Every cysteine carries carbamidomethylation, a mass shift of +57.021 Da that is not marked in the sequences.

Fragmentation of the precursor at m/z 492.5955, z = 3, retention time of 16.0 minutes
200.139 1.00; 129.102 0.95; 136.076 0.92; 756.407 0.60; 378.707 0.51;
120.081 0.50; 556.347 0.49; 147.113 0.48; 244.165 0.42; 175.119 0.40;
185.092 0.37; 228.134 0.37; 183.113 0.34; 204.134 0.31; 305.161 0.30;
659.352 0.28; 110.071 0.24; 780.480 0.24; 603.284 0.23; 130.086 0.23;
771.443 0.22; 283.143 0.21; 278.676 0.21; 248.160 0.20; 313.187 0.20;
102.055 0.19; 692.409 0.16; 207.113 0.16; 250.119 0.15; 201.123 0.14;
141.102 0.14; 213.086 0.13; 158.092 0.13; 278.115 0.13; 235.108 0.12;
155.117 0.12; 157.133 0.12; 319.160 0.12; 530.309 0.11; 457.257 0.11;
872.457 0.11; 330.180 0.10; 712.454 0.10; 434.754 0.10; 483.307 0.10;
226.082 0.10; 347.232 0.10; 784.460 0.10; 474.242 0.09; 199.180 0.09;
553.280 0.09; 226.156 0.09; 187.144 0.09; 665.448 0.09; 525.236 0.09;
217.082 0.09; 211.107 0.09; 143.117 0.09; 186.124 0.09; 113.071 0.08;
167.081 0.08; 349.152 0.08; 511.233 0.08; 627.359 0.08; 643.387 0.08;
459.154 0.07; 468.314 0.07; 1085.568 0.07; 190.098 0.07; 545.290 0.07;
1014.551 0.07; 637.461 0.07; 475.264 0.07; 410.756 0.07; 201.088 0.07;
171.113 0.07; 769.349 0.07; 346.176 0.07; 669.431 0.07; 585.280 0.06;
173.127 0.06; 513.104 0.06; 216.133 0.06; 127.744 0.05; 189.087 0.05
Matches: {"INYAETDLPSKPK": "99%"}
Modified residues: none | Precursor mass error: -1.4 ppm | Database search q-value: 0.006 | Precursor neutral mass: 1474.765 Da | Residues the ladder does not order: I1-N2, Y3-A4, E5-T6, P9-K11
Interpreted peaks:
147.113: y1
244.165: y2
556.347: y5
278.676: y5++
669.431: y6
784.460: y7
1014.551: y9
228.134: b2
129.102: y1-H2O
130.086: y1-NH3
226.156: y2-H2O
211.107: b2-NH3
200.139: a2
313.187: internal PSK
349.152: internal NYA
102.055: imm E
136.076: imm Y

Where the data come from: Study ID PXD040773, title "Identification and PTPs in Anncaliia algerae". Organism: Anncaliia algerae. Sample conditions: material: purified polar tubes from germinated spores; extract: 2.5% SDS extract. Proteins were digested with trypsin. MS instrument: Q Exactive HF | fragmentation: HCD.